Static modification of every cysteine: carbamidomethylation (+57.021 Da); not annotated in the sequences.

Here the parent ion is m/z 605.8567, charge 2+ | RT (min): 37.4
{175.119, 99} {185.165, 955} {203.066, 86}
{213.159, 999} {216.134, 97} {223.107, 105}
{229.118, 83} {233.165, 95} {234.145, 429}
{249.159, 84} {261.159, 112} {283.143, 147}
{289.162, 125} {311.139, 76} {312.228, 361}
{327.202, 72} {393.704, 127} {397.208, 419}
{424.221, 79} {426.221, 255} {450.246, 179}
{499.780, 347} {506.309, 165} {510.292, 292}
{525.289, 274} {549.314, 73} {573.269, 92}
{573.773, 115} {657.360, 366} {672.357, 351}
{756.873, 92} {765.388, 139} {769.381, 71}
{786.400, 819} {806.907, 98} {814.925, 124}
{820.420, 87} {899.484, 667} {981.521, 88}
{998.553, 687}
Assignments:
175.12 y1
185.17 a2
213.16 b2
289.16 y2
312.23 b3
327.20 int VLN
393.70 y6^2
426.22 y3
450.25 y7^2
499.78 y8^2
510.29 b9-17^2
525.29 y4
549.31 y9^2
672.36 y5
786.40 y6
899.48 y7
981.52 y8-17
998.55 y8
Peptide call: LVVLNFVHNR - secure
PTMs: none
Chemical formula: C56H91N17O13
Intensity explained: 68%
Bonds covered: 9 of 9
Precursor neutral mass: 1209.699 Da
Order not fixed by the main ion series: none

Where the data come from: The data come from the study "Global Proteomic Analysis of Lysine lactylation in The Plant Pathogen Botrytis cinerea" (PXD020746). Sample conditions: organism: Botrytis cinerea; strain: B05.10; material: mycelium; genotype: wild type; medium: YEPD; extract: anti-lactyllysine enriched tryptic peptides. Protease for the digest: trypsin. Instrument: Q Exactive HF, HCD.